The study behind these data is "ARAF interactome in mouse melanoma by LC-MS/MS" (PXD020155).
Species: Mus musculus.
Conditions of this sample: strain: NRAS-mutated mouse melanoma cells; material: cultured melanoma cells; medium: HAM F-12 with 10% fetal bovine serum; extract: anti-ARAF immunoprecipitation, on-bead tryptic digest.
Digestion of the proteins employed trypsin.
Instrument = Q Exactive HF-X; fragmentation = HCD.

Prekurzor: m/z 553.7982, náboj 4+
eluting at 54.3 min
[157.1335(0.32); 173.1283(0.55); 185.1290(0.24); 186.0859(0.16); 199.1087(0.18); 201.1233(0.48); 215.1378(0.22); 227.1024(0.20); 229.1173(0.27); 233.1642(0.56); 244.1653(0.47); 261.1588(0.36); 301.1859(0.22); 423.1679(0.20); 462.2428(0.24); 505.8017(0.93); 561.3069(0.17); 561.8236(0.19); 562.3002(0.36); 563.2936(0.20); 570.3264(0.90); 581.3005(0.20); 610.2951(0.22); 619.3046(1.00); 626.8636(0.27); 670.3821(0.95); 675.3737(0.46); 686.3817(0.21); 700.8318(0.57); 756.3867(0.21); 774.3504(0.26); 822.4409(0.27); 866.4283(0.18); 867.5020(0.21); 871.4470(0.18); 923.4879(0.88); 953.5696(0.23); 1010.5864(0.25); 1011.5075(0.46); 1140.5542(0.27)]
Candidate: LDIETSDVSLEGPEGKLKGPK [90%]
Elemental formula: C96H162N24O35
Monoisotopic mass: 2211.1634 Da
Precursor mass error: +0.1 ppm
Intensity explained: 36%
Protein match: AHNAK nucleoprotein (Ahnak, E9Q616)
Location: 1161-1181
Taxon: Mus musculus
Observed mass: 2211.164 Da
Assigned peaks:
201.1233: a2
229.1173: b2
244.1653: y2
301.1859: y3
505.8017: y10 2+
570.3264: y11 2+
626.8636: y12 2+
670.3821: y13 2+
774.3504: b7
953.5696: y9
1010.5864: y10